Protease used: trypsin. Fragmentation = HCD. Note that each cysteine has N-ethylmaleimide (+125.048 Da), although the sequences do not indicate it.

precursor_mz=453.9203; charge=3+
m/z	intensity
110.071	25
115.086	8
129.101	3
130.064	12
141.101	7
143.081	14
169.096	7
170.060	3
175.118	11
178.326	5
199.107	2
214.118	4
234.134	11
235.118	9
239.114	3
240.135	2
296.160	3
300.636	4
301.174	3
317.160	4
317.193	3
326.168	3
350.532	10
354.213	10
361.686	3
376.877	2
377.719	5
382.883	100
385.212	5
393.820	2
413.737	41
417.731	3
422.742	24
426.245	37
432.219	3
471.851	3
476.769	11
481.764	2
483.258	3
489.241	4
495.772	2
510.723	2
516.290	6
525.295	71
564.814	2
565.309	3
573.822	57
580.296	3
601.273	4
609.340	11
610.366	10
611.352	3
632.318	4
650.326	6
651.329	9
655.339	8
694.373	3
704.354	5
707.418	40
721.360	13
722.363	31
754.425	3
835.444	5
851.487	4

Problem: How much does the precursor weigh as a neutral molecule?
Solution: By the relation M = (m/z − 1.00728) × 3, M is 1358.739 Da.

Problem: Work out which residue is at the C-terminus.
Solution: R (arginine).

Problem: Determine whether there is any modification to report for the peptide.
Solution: Negative.

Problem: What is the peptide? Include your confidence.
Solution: AAAPPTPPAAPSRR (confidence 0.99)

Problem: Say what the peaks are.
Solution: y1+ at 175.12; y7+ at 754.43; y7++ at 377.72; y8+ at 851.49; y8++ at 426.25; y9++ at 476.77; y10++ at 525.30; y11++ at 573.82; y11+++ at 382.88; y12++ at 609.34; b2+ at 143.08; b3+ at 214.12; y8-NH3++ at 417.73; y10-H2O++ at 516.29; y11-H2O++ at 564.81; y11-NH3++ at 565.31; a2+ at 115.09; int(AAP) at 240.14; int(PPT) at 296.16